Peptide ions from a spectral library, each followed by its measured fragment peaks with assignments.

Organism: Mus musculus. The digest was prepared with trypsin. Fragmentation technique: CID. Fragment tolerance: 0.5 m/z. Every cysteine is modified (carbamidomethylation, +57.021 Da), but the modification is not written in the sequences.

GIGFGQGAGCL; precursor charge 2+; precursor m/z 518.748
218.0 6
347.1 22 a(4)
348.4 13
349.1 14 y(3)
375.1 32 b(4)
376.1 9 b(4) isotope
407.6 5
420.1 7 y(4)
432.3 7 b(5)
453.3 13
454.7 6
464.3 11
469.3 7
477.2 100 y(5)
478.3 15 y(5) isotope
486.9 7
490.7 10
500.3 6
501.3 8
502.4 5
503.7 9
509.8 74 precursor-18^2+
542.4 16 b(6)-18
543.4 14
544.3 5
560.3 66 b(6)
561.3 7 b(6) isotope
605.4 10 y(6)
617.4 6 b(7)
624.7 6
645.2 7 y(7)-17
646.3 7
661.7 5
662.3 70 y(7)
663.4 8 y(7) isotope
670.5 11 b(8)-18
671.4 6
688.4 29 b(8)
809.5 16 y(8)
905.3 20 b(10)
Conf.: firm